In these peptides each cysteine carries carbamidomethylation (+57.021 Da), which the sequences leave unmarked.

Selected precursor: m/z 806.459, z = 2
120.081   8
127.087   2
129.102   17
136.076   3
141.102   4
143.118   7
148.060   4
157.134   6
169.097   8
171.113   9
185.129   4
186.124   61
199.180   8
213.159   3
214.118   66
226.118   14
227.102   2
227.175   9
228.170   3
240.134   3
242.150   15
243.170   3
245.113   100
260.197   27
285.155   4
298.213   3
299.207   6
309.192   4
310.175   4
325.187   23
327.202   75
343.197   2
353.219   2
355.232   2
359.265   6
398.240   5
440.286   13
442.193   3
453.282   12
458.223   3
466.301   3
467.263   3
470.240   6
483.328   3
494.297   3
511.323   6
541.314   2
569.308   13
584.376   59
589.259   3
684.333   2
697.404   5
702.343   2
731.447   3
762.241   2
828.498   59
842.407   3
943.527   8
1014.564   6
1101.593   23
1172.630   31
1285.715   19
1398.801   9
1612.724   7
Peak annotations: y2 at 260.197 | y3 at 359.265 | y5 at 584.376 | y6 at 731.447 | y7 at 828.498 | y8 at 943.527 | y9 at 1014.564 | y10 at 1101.593 | y11 at 1172.630 | y12 at 1285.715 | y13 at 1398.801 | b2 at 214.118 | b3 at 327.202 | b4 at 440.286 | b5 at 511.323 | y2-NH3 at 243.170 | b3-H2O at 309.192 | b3-NH3 at 310.175 | b5-NH3 at 494.297 | a2 at 186.124 | a3 at 299.207 | a5 at 483.328 | internal LA-CO at 157.134 | internal LA at 185.129 | internal LL-CO at 199.180 | internal VL at 213.159 | internal PQ at 226.118 | internal LL at 227.175 | internal VK at 228.170 | internal LLA at 298.213 | internal PQV at 325.187 | internal LASA at 343.197 | internal PQVK at 453.282 | internal PFPQ at 470.240 | internal PFPQV at 569.308 | internal PFPQVK at 697.404 | imm(F) at 120.081
Candidates, best first: {"NVLLASADPFPQVKL": 0.99}
Elemental formula: C75H122N18O21; Calculated monoisotopic mass: 1610.9032 Da; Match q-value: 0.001; Order not shown by the fragments: N1-V2, P11-Q12, K14-L15

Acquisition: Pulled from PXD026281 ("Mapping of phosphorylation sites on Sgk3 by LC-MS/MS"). The biological source of the sample is Homo sapiens. Affinity- and ion-exchange-purified Sgk3 was reduced, alkylated with iodoacetamide, digested with GluC in urea/ammonium bicarbonate, and desalted on C18 stagetips. Nano-LC on a C18 column with a 60 min gradient, then data-dependent HCD on a Q Exactive HF or HF-X. Experimental condition: strain: HEK 293T cells (expression host); material: purified recombinant Sgk3 protein; extract: GluC digest. For digestion, Glu-C was used. The software merged each recognised isotope cluster into one peak at charge 1.